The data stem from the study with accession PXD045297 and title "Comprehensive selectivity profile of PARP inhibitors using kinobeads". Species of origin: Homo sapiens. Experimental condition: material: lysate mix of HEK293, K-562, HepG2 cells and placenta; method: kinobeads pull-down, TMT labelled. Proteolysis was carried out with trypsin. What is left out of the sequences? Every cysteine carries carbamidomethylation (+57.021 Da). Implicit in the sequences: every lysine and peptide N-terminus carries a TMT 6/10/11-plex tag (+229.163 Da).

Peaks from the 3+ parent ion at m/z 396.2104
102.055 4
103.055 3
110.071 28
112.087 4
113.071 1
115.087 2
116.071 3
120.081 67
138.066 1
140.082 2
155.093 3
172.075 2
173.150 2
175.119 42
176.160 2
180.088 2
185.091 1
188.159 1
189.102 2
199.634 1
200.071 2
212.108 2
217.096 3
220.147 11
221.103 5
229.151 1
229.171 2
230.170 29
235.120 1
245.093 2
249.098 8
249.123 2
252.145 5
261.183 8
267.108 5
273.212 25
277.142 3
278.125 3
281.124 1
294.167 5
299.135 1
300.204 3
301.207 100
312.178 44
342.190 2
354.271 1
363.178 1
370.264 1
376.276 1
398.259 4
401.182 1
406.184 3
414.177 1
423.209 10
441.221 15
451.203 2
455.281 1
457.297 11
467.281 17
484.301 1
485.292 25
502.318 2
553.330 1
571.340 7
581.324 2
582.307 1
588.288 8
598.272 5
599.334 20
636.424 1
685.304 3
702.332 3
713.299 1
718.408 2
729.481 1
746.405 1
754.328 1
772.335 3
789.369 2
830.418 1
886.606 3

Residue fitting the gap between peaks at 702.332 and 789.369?
The residue matching the gap of 87.037 is serine (S), residue mass 87.032.

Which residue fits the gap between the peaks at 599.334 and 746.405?
The peaks are 147.071 apart, matching phenylalanine (F) with residue mass 147.068.

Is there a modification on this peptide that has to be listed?
No, none to report.

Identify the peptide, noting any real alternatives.
APSNFEHR
Conf.: 99%

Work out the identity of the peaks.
[(102.06, "Imm-E"), (110.07, "Imm-H"), (112.09, "Imm-R-NH3"), (120.08, "Imm-F"), (175.12, "y1"), (185.09, "int PS"), (212.11, "y3-H2O^2"), (230.17, "cleaved tag"), (249.10, "int EH-H2O"), (267.11, "int EH"), (273.21, "a1"), (281.12, "int PSN-H2O"), (294.17, "y2-H2O"), (299.14, "int PSN"), (301.21, "b1"), (312.18, "y2"), (370.26, "a2"), (398.26, "b2"), (414.18, "int FEH"), (423.21, "y3-H2O"), (441.22, "y3"), (457.30, "a3"), (467.28, "b3-H2O"), (485.29, "b3"), (571.34, "a4"), (581.32, "b4-H2O"), (582.31, "b4-NH3"), (588.29, "y4"), (599.33, "b4"), (685.30, "y5-NH3"), (702.33, "y5"), (718.41, "a5"), (746.41, "b5"), (772.34, "y6-NH3"), (789.37, "y6")]

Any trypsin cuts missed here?
No missed cleavages.

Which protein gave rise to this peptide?
Serine/threonine-protein kinase PAK 4 (PAK4, O96013), residues 13 to 20.

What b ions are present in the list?
b1, b2, b3, b4 and b5.